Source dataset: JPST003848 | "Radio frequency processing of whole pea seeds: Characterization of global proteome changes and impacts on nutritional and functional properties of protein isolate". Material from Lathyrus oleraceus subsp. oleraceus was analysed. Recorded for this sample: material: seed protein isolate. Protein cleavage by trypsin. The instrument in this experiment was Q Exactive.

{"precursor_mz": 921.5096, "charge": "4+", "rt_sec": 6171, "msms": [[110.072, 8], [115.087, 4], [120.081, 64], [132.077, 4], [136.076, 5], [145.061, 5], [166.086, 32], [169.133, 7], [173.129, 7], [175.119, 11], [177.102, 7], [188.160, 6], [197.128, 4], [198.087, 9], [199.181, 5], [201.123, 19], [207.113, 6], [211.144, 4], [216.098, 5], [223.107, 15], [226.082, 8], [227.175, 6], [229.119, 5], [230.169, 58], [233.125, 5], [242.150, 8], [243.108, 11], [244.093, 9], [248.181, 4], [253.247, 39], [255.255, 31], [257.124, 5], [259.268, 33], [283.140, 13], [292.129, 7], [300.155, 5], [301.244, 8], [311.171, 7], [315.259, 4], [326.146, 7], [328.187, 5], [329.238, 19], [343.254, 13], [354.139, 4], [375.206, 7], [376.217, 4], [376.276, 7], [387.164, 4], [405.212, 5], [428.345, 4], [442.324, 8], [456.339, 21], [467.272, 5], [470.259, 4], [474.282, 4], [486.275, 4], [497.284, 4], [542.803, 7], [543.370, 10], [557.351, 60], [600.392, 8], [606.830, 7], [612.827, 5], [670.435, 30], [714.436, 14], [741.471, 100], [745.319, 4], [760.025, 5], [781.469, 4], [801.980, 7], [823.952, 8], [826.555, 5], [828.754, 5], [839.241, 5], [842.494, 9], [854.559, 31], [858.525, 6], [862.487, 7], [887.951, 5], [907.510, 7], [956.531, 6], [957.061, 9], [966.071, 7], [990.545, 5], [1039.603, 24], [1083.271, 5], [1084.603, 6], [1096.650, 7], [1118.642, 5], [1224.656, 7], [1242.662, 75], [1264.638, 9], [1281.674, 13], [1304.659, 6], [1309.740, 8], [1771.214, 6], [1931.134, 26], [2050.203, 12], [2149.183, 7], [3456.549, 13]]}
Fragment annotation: 166.086 = y1 +F, 223.107 = y2 +G, 329.238 = b1 +[TMT6plex]-V, 442.324 = b2 +L, 557.351 = b3 +D, 670.435 = b4 +L, 741.471 = b5 +A, 854.559 = b6 +I, 801.980 = b13^2+, 858.525 = b14^2+ +I, 1931.134 = b16 +QS, 966.071 = b16^2+, 1039.603 = b17^2+ +F, 292.129 = y3-18, 405.212 = y4-18, 957.061 = b16-18^2+, 301.244 = a1, 826.555 = a6, 283.140 = int. PGQ, 300.155 = int. DLA, 311.171 = int. PVN, 387.164 = int. SGNQ, 467.272 = int. PVNR, 120.081 = imm. F, 230.169 = tag ion
Rank 1: [TMT6plex]-VLDLAIPVNRPGQIQSFLLSGNQNQQSILSGF (45%); or [TMT6plex]-VLDLAIPVNRPGQLQSFLLSGNQNQQSILSGF (45%)